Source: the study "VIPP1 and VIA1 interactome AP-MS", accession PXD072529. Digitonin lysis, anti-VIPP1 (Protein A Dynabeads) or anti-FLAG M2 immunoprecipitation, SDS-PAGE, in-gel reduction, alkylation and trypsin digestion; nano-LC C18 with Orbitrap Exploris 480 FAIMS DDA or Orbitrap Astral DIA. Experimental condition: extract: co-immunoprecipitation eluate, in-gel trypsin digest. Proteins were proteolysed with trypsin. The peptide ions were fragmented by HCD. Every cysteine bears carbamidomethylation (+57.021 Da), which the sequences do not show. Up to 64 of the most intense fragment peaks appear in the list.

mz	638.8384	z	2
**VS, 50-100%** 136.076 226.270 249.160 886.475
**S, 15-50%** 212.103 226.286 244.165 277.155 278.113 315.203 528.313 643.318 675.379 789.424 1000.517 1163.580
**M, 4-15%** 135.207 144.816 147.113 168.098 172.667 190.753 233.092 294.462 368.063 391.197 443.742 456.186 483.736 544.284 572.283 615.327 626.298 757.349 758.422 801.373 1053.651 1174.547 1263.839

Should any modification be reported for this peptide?
Negative.

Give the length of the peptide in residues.
A total of 12 residues.

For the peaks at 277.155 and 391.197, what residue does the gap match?
Here the gap is 114.042, a match for asparagine (N) with its residue mass of 114.043.

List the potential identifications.
1. IYNPNFGGVAPK (very strong, 99%)

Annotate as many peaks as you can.
m/z 136.076: immonium Y
m/z 147.113: y1
m/z 212.103: int(NP)
m/z 244.165: y2
m/z 249.160: a2
m/z 277.155: b2
m/z 278.113: int(YN)
m/z 315.203: y3
m/z 391.197: b3
m/z 443.742: y9++
m/z 528.313: y6
m/z 572.283: int(PNFGGV)
m/z 675.379: y7
m/z 789.424: y8
m/z 886.475: y9
m/z 1000.517: y10
m/z 1163.580: y11